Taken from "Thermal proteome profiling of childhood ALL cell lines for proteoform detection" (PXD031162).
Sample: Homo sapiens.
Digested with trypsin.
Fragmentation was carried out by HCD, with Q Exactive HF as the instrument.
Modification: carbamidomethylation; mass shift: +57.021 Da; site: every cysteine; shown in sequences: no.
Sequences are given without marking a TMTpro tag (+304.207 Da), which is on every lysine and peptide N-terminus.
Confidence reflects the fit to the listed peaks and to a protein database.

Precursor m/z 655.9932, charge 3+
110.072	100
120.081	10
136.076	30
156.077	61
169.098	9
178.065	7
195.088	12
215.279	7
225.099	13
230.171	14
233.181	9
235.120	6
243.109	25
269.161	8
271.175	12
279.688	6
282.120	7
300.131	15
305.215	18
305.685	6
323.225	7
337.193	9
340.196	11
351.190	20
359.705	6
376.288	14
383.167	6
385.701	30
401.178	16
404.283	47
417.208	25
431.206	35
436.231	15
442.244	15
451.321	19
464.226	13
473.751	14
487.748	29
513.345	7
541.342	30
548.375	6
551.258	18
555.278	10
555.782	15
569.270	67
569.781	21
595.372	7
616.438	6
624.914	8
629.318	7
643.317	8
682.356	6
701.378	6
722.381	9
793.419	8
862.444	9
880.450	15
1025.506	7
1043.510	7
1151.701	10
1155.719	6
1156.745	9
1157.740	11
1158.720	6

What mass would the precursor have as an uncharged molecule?
Mass (neutral) 1964.958 Da, computed as (m/z − 1.00728) × 3.

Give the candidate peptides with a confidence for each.
VHCCLYFIPATGHS
Match probability: 99%

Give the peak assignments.
  110.072 immonium H
  120.081 immonium F
  136.076 immonium Y
  169.098 int PA
  195.088 int GH
  225.099 y2-H2O
  243.109 y2
  271.175 b2++
  282.120 y3-H2O
  300.131 y3
  305.215 whole tag
  351.190 b3++
  376.288 a1
  383.167 y4-H2O
  401.178 y4
  404.283 b1
  431.206 b4++
  464.226 int PATGH
  487.748 b5++
  513.345 a2
  541.342 b2
  551.258 y6-H2O
  569.270 y6
  682.356 y7
  701.378 b3
  862.444 b12++

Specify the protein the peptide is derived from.
Septin-9 (SEPTIN9, Q9UHD8), residues 408 to 421.

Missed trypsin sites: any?
No, none.

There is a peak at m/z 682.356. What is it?
The annotation at m/z 682.356 is y7, which stands for the last 7 residues (IPATGHS), charge 1+.